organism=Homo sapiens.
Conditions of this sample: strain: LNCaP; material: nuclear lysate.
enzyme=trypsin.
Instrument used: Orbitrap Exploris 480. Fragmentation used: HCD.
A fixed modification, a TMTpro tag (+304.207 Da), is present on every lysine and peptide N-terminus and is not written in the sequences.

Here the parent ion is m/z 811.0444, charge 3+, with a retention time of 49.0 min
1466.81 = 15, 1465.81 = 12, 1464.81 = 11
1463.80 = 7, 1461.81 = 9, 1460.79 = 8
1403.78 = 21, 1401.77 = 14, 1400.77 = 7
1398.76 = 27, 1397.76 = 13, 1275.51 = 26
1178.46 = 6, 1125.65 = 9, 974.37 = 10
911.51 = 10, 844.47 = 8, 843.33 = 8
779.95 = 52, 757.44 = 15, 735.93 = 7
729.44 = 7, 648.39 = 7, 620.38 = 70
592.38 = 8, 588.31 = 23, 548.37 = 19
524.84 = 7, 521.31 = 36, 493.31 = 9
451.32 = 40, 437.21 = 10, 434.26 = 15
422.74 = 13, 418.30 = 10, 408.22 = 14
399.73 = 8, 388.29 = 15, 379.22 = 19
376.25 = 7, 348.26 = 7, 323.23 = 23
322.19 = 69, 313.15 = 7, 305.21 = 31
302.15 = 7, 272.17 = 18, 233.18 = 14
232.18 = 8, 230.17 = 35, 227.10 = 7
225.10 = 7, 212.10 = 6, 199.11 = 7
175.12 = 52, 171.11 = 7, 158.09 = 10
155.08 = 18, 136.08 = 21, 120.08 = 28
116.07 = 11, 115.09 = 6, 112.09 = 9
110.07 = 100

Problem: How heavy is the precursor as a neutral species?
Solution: (m/z − 1.00728) × 3 = 2430.111 Da.

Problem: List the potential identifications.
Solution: CIVHSPTNPGFMTCSDDFR, confident, 99%

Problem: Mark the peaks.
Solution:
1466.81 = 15 [unassigned], 1465.81 = 12 [unassigned], 1464.81 = 11 [unassigned]
1463.80 = 7 [unassigned], 1461.81 = 9 [unassigned], 1460.79 = 8 [unassigned]
1403.78 = 21 [unassigned], 1401.77 = 14 [unassigned], 1400.77 = 7 [unassigned]
1398.76 = 27 [unassigned], 1397.76 = 13 [unassigned], 1275.51 = 26 [y11]
1178.46 = 6 [y10], 1125.65 = 9 [unassigned], 974.37 = 10 [y8]
911.51 = 10 [unassigned], 844.47 = 8 [b5], 843.33 = 8 [y7]
779.95 = 52 [unassigned], 757.44 = 15 [b4], 735.93 = 7 [unassigned]
729.44 = 7 [a4], 648.39 = 7 [unassigned], 620.38 = 70 [b3]
592.38 = 8 [a3], 588.31 = 23 [unassigned], 548.37 = 19 [unassigned]
524.84 = 7 [unassigned], 521.31 = 36 [b2], 493.31 = 9 [a2]
451.32 = 40 [unassigned], 437.21 = 10 [y3], 434.26 = 15 [unassigned]
422.74 = 13 [b5(2+)], 418.30 = 10 [unassigned], 408.22 = 14 [b1]
399.73 = 8 [unassigned], 388.29 = 15 [unassigned], 379.22 = 19 [b4(2+)]
376.25 = 7 [unassigned], 348.26 = 7 [unassigned], 323.23 = 23 [unassigned]
322.19 = 69 [y2], 313.15 = 7 [internal-PTN], 305.21 = 31 [intact tag]
302.15 = 7 [internal-PGF], 272.17 = 18 [unassigned], 233.18 = 14 [unassigned]
232.18 = 8 [unassigned], 230.17 = 35 [unassigned], 227.10 = 7 [unassigned]
225.10 = 7 [internal-HS], 212.10 = 6 [internal-NP], 199.11 = 7 [internal-PT]
175.12 = 52 [y1], 171.11 = 7 [internal-PT-CO], 158.09 = 10 [y1-NH3]
155.08 = 18 [internal-PG], 136.08 = 21 [unassigned], 120.08 = 28 [imm. F]
116.07 = 11 [unassigned], 115.09 = 6 [unassigned], 112.09 = 9 [imm. R-NH3]
110.07 = 100 [imm. H]

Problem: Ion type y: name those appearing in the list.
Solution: y1, y2, y3, y7, y8, y10 and y11.

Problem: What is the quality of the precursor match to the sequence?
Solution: The calculated value is m/z 811.0436, and the resulting error is +0.9 ppm.